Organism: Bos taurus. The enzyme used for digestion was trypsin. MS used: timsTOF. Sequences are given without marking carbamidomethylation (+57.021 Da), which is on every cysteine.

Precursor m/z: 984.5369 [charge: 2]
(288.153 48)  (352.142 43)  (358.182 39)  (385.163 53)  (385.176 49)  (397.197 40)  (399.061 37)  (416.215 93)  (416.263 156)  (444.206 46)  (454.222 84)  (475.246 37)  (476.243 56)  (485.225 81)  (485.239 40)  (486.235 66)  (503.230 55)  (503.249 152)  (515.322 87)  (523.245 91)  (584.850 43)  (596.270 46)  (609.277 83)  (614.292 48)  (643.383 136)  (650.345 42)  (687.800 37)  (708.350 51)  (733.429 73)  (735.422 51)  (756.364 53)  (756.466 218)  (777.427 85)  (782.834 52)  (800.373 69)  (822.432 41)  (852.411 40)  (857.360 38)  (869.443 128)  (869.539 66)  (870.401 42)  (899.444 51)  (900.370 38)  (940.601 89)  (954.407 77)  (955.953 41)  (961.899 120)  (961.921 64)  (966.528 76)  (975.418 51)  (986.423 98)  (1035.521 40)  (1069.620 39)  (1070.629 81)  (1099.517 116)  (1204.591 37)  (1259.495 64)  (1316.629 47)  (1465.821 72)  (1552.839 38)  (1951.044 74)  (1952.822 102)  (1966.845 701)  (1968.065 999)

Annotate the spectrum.
288.153 int. SLS | 416.215 b4 | 416.263 y3 | 475.246 a5 | 485.239 b5-H2O | 503.249 b5 | 515.322 y4 | 584.850 y10²⁺ | 643.383 y5 | 733.429 y13²⁺ | 756.466 y6 | 800.373 b8 | 869.539 y7 | 899.444 b9 | 940.601 y8 | 1069.620 y9 | 1099.517 b11 | 1465.821 y13 | 1552.839 b15 | 1968.065 prec

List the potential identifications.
{"SQSLSPAEVEAILQVIQR": 0.99}

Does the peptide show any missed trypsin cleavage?
Zero.

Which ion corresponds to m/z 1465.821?
m/z: 1465.821 | Ion: y13 | Description: the last 13 residues (PAEVEAILQVIQR), charge 1+

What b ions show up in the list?
b4, b5, b8, b9, b11 and b15.